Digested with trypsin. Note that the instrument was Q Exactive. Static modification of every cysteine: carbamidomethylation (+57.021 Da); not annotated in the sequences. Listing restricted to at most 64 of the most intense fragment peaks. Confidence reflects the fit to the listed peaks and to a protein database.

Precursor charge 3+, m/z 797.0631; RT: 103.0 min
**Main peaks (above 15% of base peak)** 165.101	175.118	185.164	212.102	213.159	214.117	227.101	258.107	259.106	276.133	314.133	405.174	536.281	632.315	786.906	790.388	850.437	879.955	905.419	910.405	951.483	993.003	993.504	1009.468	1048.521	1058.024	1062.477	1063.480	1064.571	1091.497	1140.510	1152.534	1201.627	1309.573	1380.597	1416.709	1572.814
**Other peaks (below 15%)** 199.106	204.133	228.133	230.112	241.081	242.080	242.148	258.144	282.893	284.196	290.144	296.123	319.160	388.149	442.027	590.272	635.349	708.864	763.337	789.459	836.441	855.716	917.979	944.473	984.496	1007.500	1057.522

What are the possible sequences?
FQEPESVGVSQHLTNTVFVDR
Confidence: firm

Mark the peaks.
175.118: y1; 290.144: y2; 536.281: y4; 635.349: y5; 850.437: y7; 951.483: y8; 1064.571: y9; 1201.627: y10; 1416.709: y12; 708.864: y12(2+); 1572.814: y14; 786.906: y14(2+); 836.441: y15(2+); 879.955: y16(2+); 944.473: y17(2+); 993.003: y18(2+); 1057.522: y19(2+); 276.133: b2; 405.174: b3; 984.496: y18-17(2+); 1048.521: y19-18(2+); 259.106: b2-17; 388.149: b3-17; 199.106: internal EP-28; 227.101: internal EP; 230.112: internal QE-28; 258.107: internal QE; 296.123: internal PES-18; 314.133: internal PES; 993.504: y18(2+) M+1; 1058.024: y19(2+) M+1

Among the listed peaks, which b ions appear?
b2 and b3.

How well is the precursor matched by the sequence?
Since the calculated m/z is 797.0643, the error works out to -1.5 ppm.

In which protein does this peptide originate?
Serine and arginine rich splicing factor 11 (SRSF11, A0A671VQ05), residues 56 to 76.